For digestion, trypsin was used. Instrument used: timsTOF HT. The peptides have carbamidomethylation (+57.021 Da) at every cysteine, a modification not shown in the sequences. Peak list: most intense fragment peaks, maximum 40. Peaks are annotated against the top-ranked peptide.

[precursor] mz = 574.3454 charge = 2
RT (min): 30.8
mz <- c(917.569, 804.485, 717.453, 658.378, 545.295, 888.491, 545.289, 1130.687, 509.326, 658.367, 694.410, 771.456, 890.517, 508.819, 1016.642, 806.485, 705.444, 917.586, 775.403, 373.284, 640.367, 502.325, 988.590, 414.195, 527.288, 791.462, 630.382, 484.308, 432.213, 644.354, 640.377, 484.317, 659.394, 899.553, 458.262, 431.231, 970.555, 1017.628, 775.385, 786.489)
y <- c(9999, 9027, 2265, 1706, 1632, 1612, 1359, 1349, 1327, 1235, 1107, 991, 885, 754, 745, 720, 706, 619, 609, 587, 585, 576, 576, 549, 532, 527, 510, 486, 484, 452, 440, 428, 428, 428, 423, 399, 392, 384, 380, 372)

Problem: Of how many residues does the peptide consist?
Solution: It has 10 residues.

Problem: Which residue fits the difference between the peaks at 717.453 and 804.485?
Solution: The match is serine (S): gap 87.032, residue mass 87.032.

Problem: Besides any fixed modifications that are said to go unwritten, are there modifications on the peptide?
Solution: None to report.

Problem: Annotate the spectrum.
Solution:
373.284 → y3+
502.325 → y4+
717.453 → y6+
804.485 → y7+
917.569 → y8+
1016.642 → y9+
508.819 → y9++
431.231 → b4+
775.403 → b7+
888.491 → b8+
484.317 → y4-H2O+
899.553 → y8-H2O+
432.213 → int. SSKE
458.262 → int. SKEI

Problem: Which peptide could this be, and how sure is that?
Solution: MVISSKEILK 0.99